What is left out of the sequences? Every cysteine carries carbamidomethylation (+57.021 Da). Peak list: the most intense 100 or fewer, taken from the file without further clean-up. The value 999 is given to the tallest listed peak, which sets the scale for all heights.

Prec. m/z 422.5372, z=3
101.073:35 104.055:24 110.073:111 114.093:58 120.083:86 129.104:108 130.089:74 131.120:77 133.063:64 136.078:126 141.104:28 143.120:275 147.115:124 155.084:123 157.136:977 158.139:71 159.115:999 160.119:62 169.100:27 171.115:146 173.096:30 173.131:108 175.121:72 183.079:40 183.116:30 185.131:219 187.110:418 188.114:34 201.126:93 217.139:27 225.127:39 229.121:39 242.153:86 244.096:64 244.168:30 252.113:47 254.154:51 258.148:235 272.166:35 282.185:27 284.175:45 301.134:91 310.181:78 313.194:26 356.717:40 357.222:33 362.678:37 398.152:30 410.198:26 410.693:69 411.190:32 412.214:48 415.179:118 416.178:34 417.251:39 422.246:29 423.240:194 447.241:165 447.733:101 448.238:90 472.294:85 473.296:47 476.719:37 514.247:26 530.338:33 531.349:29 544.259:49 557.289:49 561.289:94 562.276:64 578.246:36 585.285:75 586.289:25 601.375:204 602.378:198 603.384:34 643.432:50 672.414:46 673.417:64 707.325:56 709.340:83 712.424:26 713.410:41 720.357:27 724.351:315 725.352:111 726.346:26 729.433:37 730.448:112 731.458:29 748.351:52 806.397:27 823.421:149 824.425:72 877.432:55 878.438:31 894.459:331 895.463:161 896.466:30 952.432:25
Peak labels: imm. Q (101.07); imm. H (110.07); imm. F (120.08); y1-18 (129.10); y1-17 (130.09); imm. Y (136.08); y1 (147.12); a2 (173.10); b2-18 (183.08); y2 (284.18); y6-18^2+ (410.20); y6-17^2+ (410.69); y6-17^2+ iso1 (411.19); y3 (447.24); y7^2+ (476.72); y4-18 (544.26); y4 (562.28); y5 (709.34); y7 (952.43)
Possible identities:
1. EALDQFDYHK, probability 90%
Modified residues: none
Chemical formula: C57H80N14O19
Precursor mass error: +13.7 ppm
Matched intensity: 14%
Bonds covered: 6 of 9
Likely also present: ALSVAVYNHYK/3 at m/z 422.23, with b2 (185.13); b3 (272.17); y2 (310.18); y4 (561.29); y5 (724.35); y6 (823.42); y7 (894.46)

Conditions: Experimental condition: material: bacterial cells; medium: meat simulation medium; time: exponential growth phase. Proteins were cut into peptides with trypsin. These are HCD spectra acquired on Q Exactive HF-X.